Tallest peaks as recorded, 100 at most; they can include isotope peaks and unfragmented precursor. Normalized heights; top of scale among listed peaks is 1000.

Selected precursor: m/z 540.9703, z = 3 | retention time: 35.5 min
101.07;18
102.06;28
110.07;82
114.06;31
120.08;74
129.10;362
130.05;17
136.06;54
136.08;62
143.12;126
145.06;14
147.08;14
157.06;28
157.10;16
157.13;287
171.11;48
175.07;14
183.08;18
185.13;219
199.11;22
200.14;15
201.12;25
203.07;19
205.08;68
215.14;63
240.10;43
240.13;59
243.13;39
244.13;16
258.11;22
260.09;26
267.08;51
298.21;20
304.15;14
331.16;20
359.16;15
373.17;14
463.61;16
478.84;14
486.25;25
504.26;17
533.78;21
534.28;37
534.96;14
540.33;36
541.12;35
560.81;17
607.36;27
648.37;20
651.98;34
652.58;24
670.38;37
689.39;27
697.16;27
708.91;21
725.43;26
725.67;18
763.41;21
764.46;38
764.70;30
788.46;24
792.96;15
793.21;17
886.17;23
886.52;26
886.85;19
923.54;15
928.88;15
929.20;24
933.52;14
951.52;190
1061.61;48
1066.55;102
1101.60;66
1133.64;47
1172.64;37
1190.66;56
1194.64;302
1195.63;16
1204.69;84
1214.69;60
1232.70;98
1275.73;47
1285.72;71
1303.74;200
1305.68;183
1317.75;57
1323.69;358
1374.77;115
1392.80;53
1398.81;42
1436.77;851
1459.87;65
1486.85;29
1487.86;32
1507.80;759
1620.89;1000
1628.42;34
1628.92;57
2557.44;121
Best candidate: LALEKDYVRTKVAD, probability 0.99
Formula: C72H121N19O23 | Theoretical neutral mass: 1619.8883 Da
Peak assignments: 1620.89 -> parent+; 1436.77 -> y12+; 1507.80 -> y13+; 1323.69 -> y11+; 1194.64 -> y10+; 157.13 -> a2+; 185.13 -> b2+; 951.52 -> y8+; 1305.68 -> y11-H2O+; 143.12 -> internal-VA-CO; 1066.55 -> y9+; 205.08 -> y2+; 215.14 -> internal-LE-CO; 136.08 -> immonium Y; 1317.75 -> b11+; 171.11 -> internal-VA; 1398.81 -> b12-H2O+; 243.13 -> internal-LE; 670.38 -> b6+; 1172.64 -> b10-NH3+; 1487.86 -> b13+; 102.06 -> immonium E; 689.39 -> y6+; 486.25 -> internal-LEKD; 788.46 -> y7+; 708.91 -> b12++; 533.78 -> y9++; 298.21 -> b3+; 244.13 -> internal-KD; 933.52 -> y8-H2O+; 373.17 -> internal-EKD; 304.15 -> y3+

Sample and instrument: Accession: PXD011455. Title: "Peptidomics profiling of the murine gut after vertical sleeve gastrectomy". The sample was obtained from Mus musculus. The study asks whether raised plasma GLP-1 and PYY after bariatric surgery come from changes in gut hormone production. Peptides were profiled in stomach, intestinal regions and pancreas of mice after vertical sleeve gastrectomy or sham surgery. Sample conditions: extract: 80% acetonitrile supernatant, HLB solid phase extraction, reduced and alkylated peptides. A protease was not used on the sample before the peptides were measured. Instrument: Q Exactive.